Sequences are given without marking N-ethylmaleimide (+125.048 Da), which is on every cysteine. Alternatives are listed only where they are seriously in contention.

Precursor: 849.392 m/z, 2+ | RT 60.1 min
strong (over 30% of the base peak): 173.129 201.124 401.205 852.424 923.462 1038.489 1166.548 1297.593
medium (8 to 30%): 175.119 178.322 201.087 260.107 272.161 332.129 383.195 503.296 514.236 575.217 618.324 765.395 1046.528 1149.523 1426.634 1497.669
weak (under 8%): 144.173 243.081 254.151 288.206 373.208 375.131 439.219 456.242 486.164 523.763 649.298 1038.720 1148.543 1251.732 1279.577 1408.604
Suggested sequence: SIAEMQDASFDNTLR
Conf.: 0.99
Alternatives: none in contention
Modified residues: none; Elemental formula: C70H112N20O27S; Calculated monoisotopic mass: 1696.7726 Da; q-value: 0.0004; Precursor neutral mass: 1696.769 Da; Order not fixed by the main ion series: S1-I2, N12-T13
Annotated peaks:
- y1, 175.119
- y2, 288.206
- y4, 503.296
- y5, 618.324
- y6, 765.395
- y7, 852.424
- y8, 923.462
- y9, 1038.489
- y10, 1166.548
- y11, 1297.593
- y11^2+, 649.298
- y12, 1426.634
- y13, 1497.669
- b2, 201.124
- b3, 272.161
- b4, 401.205
- y10-H2O, 1148.543
- y10-NH3, 1149.523
- y11-H2O, 1279.577
- b3-H2O, 254.151
- b4-H2O, 383.195
- b5-H2O, 514.236
- a2, 173.129
- a4, 373.208
- AE internal, 201.087
- MQ internal, 260.107
- AEM internal, 332.129

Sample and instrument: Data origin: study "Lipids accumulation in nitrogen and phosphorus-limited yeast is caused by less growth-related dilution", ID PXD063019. Species listed for the study: Yarrowia lipolytica and Rhodotorula toruloides. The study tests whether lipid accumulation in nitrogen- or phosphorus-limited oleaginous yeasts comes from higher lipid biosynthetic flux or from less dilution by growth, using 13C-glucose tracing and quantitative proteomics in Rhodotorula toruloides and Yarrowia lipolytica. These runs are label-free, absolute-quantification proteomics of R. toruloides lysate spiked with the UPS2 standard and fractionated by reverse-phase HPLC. Cryomilled cells lysed in SDS, reduced, NEM-alkylated, methanol-chloroform precipitated, UPS2 spiked, LysC/trypsin digested, medium-pH reverse-phase fractionated into 24 fractions; label-free DDA on nLC-1200 with Orbitrap Fusion Lumos, 90-min gradient. Sample conditions: strain: IFO0880; material: cells; method: label-free data-dependent acquisition, Orbitrap Fusion Lumos. The protease here was trypsin. Peptide fragmentation: HCD.